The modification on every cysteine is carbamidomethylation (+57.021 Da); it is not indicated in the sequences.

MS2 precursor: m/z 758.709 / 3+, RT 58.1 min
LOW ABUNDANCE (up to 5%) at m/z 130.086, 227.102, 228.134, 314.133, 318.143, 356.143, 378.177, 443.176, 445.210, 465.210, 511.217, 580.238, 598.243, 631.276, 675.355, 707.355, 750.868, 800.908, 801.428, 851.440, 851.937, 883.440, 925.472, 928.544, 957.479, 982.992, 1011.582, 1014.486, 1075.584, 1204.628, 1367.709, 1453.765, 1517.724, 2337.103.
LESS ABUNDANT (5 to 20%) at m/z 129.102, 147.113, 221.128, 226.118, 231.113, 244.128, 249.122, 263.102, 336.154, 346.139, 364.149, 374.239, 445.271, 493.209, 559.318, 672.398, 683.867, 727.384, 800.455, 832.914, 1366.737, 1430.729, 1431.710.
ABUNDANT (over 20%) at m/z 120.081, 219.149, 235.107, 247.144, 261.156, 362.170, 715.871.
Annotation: 147.113 [y(1)] | 261.156 [y(2)] | 374.239 [y(3)] | 445.271 [y(4)] | 559.318 [y(5)] | 672.398 [y(6)] | 800.455 [y(7)] | 928.544 [y(8)] | 1075.584 [y(9)] | 1204.628 [y(10)] | 1430.729 [y(12)] | 715.871 [y(12)++] | 832.914 [y(14)++] | 883.440 [y(15)++] | 1014.486 [y(17)++] | 247.144 [b(2)] | 362.170 [b(3)] | 129.102 [y(1)-H2O] | 130.086 [y(1)-NH3] | 244.128 [y(2)-NH3] | 683.867 [y(12)-CH4SO++] | 707.355 [y(12)-NH3++] | 1453.765 [y(13)-CH4SO] | 750.868 [y(13)-NH3++] | 851.440 [y(15)-CH4SO++] | 219.149 [a(2)] | 221.128 [int FT-CO] | 227.102 [int PE] | 228.134 [int LN] | 231.113 [int FT-H2O] | 235.107 [int FS] | 249.122 [int FT] | 263.102 [int FD] | 314.133 [int SPE] | 318.143 [int TFS-H2O] | 336.154 [int TFS] | 346.139 [int DFT-H2O] | 356.143 [int PEE] | 364.149 [int DFT] | 443.176 [int SPEE] | 511.217 [int FDFT] | 631.276 [int PEEM(ox)K] | 120.081 [immonium F] | 851.937 [y(15)-CH4SO++ M+1]
Shortlist:
- VFDFTFSPEEM(ox)KQLNALNK	99%
PTMs: oxidation on M11
Calculated mass: 2273.1038 Da
Backbone bonds with an ion: 15 of 18
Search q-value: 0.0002
Taxon: Homo sapiens
Observed mass: 2273.105 Da
Order not fixed by the main ion series: V1-F2, F6-S7, P8-E9

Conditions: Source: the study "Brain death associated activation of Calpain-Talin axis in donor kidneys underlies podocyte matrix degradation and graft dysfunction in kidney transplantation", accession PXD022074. The sample was sourced from Homo sapiens. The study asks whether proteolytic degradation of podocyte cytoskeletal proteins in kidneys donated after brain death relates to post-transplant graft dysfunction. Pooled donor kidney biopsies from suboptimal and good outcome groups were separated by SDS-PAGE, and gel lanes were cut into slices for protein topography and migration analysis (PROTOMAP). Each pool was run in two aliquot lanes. Recorded for this sample: run type: fraction series; material: kidney cortex biopsy, pooled; fraction: gel slice 16. Protein cleavage by trypsin. For these measurements the instrument was Q Exactive HF.